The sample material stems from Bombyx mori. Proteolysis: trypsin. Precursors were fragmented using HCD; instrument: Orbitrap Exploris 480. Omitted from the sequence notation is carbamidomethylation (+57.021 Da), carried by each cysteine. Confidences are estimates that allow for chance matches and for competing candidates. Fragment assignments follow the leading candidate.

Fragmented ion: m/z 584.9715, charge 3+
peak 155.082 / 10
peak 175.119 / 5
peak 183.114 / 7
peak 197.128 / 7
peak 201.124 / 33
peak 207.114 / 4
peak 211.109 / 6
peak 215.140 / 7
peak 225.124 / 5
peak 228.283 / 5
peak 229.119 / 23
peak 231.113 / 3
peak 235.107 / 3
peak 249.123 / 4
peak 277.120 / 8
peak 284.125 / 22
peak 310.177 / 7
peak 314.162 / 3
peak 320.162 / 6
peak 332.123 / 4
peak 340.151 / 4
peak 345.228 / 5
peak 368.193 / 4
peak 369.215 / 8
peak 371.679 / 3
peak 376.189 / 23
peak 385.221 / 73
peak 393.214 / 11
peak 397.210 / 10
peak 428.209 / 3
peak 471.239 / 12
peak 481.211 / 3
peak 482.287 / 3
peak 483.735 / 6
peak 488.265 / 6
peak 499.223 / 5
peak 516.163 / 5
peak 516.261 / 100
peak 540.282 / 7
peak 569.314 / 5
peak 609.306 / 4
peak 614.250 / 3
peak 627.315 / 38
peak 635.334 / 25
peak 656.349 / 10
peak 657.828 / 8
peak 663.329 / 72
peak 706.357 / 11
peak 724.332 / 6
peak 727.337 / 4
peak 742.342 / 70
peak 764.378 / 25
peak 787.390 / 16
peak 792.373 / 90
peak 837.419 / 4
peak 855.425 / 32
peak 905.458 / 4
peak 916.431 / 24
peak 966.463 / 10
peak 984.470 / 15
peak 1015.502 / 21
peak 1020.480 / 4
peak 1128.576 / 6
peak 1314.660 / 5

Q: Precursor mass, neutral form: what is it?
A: Evaluating 3 × (m/z − 1.00728) gives 1751.893 Da.

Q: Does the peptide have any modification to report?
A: No, there is none to report.

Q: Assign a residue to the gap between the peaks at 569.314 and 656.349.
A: Delta = 87.035; match: serine (S) (residue mass 87.032).

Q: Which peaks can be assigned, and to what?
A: 175.119 -> y1; 345.228 -> y3; 482.287 -> y4; 569.314 -> y5; 656.349 -> y6; 787.390 -> y7; 916.431 -> y8; 1015.502 -> y9; 1128.576 -> y10; 1314.660 -> y12; 657.828 -> y12²⁺; 706.357 -> y13²⁺; 471.239 -> y13³⁺; 229.119 -> b2; 320.162 -> y6-NH3²⁺; 211.109 -> b2-H2O; 201.124 -> a2

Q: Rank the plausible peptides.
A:
#1 EVLPGEIVEMSSHGIR: confident